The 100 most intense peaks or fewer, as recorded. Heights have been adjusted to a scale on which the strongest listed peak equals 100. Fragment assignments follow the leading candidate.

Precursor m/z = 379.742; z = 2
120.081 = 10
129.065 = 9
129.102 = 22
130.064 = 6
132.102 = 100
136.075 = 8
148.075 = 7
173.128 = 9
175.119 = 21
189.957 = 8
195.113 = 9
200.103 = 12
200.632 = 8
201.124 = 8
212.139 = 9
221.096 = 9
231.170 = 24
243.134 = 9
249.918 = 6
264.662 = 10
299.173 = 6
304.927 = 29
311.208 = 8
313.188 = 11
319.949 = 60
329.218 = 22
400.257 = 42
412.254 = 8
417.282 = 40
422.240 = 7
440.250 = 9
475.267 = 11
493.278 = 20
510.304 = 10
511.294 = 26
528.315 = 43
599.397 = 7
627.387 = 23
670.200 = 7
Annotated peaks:
* 132.102 = y1 +L
* 231.170 = y2 +V
* 329.218 = b3 +KSI
* 400.257 = b4 +A
* 200.632 = b4^2+
* 528.315 = b5 +Q
* 264.662 = b5^2+
* 627.387 = b6 +V
* 412.254 = y4-H2O
* 311.208 = b3-H2O
* 510.304 = b5-H2O
* 511.294 = b5-NH3
* 173.128 = int(SI-CO)
* 200.103 = int(AQ)
* 201.124 = int(SI)
* 299.173 = int(AQV)
* 313.188 = int(IAQ)
Best candidate: KSIAQVL
Posterior probability: 90%
PTMs: none | Chemical formula: C34H63N9O10 | Calculated monoisotopic mass: 757.4698 Da | Bonds covered: 4 of 6 | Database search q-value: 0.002 | Observed mass: 757.469 Da

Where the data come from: The specimen is from Arabidopsis thaliana. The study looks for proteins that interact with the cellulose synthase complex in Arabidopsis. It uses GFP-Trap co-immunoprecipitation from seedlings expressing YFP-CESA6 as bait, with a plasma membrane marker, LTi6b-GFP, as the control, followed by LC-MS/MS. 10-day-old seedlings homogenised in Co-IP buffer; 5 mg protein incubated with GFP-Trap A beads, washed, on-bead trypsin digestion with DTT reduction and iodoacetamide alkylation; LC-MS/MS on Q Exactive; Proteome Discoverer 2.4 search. Sample conditions: material: seedlings; genotype: expressing LTi6b-GFP; treatment: control bait LTi6b-GFP; time: 10 days old; extract: GFP-Trap immunoprecipitation, on-bead trypsin digest. enzyme=trypsin. Fragment spectra were generated by HCD and measured on Q Exactive.